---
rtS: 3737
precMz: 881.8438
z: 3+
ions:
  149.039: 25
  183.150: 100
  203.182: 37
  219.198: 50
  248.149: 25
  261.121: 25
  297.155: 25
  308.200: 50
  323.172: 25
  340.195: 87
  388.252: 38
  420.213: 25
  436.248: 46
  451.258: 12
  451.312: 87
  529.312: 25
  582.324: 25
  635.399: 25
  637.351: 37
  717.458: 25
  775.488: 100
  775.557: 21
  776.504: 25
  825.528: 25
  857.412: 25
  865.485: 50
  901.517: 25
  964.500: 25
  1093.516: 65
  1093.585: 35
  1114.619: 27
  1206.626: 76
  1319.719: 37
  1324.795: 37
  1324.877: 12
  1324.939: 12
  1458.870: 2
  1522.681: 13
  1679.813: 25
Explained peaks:
- 451.312: y1 +K(itraq8)
- 775.488: y4 +PQV
- 388.252: y4²⁺
- 1324.795: y9
- 436.248: b1 +(itraq8)-M
- 964.500: b6
- 1206.626: b8 +EL
- 1319.719: b9 +I
Putative IDs: {"(itraq8)-MNLSDVELIPLPLEPQVK(itraq8)": "90%"}
Modified residues: an iTRAQ 8-plex tag on the N-terminus and an iTRAQ 8-plex tag on K18 | Theoretical neutral mass: 2642.5178 Da | Intensity explained: 31% | Source protein: Phosphatidylinositol 3-kinase catalytic subunit type 3 (PIK3C3, Q8NEB9) | Location: 583-600 | Organism: Homo sapiens | Measured neutral mass: 2642.510 Da | Order taken from the database: N2-V6, E7-L8, P10-E14, P15-V17

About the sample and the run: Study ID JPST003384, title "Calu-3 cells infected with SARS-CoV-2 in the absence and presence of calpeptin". Source species: Homo sapiens. Recorded for this sample: strain: Calu-3; material: cells. Digestion protease: trypsin. Acquisition was done on TripleTOF 5600.